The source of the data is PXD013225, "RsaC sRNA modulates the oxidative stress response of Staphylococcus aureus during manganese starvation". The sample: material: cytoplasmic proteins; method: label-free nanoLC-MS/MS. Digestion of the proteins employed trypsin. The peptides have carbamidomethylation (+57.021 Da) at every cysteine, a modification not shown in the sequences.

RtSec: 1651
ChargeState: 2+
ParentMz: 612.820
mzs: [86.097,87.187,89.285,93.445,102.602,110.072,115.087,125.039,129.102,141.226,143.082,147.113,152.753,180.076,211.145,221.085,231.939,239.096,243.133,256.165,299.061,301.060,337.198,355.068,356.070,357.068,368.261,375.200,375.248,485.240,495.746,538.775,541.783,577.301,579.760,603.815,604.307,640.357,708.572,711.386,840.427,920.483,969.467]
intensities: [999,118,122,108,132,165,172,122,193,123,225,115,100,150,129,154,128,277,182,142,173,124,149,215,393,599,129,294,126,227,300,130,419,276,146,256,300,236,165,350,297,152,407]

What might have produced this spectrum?
1) AAIEEAHKNNK [secure]

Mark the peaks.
[(147.113, "y1"), (375.200, "y3"), (640.357, "y5"), (711.386, "y6"), (840.427, "y7"), (969.467, "y8"), (485.240, "y8++"), (541.783, "y9++"), (577.301, "y10++"), (143.082, "b2"), (256.165, "b3"), (129.102, "y1-H2O"), (115.087, "a2"), (603.815, "p-H2O++"), (604.307, "p-NH3++"), (243.133, "internal-IE"), (337.198, "internal-AHK"), (86.097, "immonium L/I"), (110.072, "immonium H")]

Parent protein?
3-hexulose-6-phosphate synthase (SAV0570, Q99W39), residues 94 to 104.